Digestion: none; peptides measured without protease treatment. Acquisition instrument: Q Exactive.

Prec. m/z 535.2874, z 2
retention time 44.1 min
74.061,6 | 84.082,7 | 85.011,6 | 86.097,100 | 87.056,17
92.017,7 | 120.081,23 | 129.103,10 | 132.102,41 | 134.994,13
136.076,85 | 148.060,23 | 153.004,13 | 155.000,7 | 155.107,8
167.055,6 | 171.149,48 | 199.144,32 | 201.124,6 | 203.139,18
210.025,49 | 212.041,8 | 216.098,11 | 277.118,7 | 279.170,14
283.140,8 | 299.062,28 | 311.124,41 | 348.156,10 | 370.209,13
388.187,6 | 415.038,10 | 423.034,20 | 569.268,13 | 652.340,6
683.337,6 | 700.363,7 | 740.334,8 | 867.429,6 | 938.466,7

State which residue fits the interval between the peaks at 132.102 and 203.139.
The peaks are 71.037 apart, matching alanine (A) with residue mass 71.037.

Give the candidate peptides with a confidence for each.
VVGNPANTNAL
Assignment confidence: confident, 99%

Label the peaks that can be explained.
[(74.06, "imm T"), (86.10, "imm L/I"), (87.06, "imm N"), (132.10, "y1"), (171.15, "a2"), (199.14, "b2"), (203.14, "y2"), (283.14, "int NPA"), (370.21, "b4"), (569.27, "int PANTNA"), (652.34, "b7"), (683.34, "y7-NH3"), (700.36, "y7"), (867.43, "b9"), (938.47, "b10")]

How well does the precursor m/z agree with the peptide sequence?
By calculation the m/z is 535.2855, which means an error of +3.6 ppm.

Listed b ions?
b2, b4, b7, b9 and b10.